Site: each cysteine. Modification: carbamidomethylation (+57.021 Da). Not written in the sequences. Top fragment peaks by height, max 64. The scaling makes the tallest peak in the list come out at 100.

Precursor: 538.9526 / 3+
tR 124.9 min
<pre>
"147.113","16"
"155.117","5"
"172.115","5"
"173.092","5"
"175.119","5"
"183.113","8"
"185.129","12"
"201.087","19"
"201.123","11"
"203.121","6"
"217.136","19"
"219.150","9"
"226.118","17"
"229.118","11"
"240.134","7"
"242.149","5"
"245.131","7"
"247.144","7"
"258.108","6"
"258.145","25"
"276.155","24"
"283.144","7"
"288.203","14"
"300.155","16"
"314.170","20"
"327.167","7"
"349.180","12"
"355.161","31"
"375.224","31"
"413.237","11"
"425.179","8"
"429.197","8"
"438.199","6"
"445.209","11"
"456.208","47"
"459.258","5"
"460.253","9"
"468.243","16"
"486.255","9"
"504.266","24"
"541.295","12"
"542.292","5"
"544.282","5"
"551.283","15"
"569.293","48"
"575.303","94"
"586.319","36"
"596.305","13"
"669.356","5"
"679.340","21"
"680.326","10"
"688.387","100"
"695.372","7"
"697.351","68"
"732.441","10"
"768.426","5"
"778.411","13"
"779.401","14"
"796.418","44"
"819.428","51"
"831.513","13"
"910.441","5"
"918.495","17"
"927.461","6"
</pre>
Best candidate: TPQELQVMIAEVEK 0.99
Mods: none
Theoretical neutral mass: 1613.8335 Da
Precursor error: +1.6 ppm
Backbone bonds with an ion: 11 of 13
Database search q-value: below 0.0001
Protein's organism: Bdellovibrio bacteriovorus
Measured neutral mass: 1613.836 Da
Residues whose order the peaks leave open: T1-Q3
Assigned peaks:
147.11	y1
173.09	int. AE-CO
185.13	int. IA
201.09	int. AE
201.12	int. EV-CO
217.14	int. MI-CO
226.12	int. PQ
229.12	int. EV
242.15	int. LQ
245.13	int. MI
258.11	int. QE
258.15	y2-H2O
276.16	y2
300.16	int. AEV
314.17	int. IAE
327.17	b3
355.16	int. PQE
375.22	y3
413.24	int. IAEV
429.20	int. AEVE
438.20	b4-H2O
445.21	int. MIAE
456.21	b4
468.24	int. PQEL
486.26	y4-H2O
504.27	y4
541.30	a5
551.28	b5-H2O
569.29	b5
575.30	y5
596.31	int. PQELQ
669.36	a6
679.34	b6-H2O
680.33	b6-NH3
688.39	y6
695.37	int. PQELQV
697.35	b6
768.43	a7
778.41	b7-H2O
796.42	b7
819.43	y7
910.44	b8-NH3
918.50	y8
927.46	b8

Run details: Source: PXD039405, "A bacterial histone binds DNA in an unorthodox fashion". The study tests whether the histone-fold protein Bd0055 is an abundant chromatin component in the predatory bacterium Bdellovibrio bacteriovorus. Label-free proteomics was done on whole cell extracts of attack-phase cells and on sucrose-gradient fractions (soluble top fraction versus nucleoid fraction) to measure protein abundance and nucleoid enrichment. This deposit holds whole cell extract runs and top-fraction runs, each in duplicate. Conditions of this sample: organism: Bdellovibrio bacteriovorus; material: cells; extract: whole cell extract; method: Q Exactive, HCD, 120 min gradient. Protein cleavage by trypsin. Ions fragmented via HCD.